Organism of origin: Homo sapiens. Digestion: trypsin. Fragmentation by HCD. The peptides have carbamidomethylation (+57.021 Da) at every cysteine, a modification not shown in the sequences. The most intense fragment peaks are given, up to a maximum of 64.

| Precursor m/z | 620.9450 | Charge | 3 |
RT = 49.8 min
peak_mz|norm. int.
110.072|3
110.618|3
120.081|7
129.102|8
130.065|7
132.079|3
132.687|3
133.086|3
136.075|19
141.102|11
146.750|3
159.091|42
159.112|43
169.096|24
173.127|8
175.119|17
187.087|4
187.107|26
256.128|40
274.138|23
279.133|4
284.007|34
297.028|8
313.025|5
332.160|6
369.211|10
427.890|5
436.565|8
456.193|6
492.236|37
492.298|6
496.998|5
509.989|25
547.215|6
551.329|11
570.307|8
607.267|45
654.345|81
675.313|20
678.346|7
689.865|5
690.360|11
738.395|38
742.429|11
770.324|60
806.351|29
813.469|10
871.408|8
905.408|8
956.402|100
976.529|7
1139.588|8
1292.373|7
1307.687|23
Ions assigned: 175.12 is y1 +R, 492.24 is y3 +WM, 607.27 is y4 +D, 770.32 is y5 +Y, 956.40 is y6 +W, 675.31 is b6, 806.35 is b7 +M, 905.41 is b8 +V, 136.08 is Imm-Y, 159.09 is Imm-W
Candidate: MKAETNMVWYDWMR (confidence 99%)
Modified residues: none
Formula: C83H121N21O22S3
Matched intensity: 39%
Species: Homo sapiens
Order taken from the database: M1-N6, W12-M13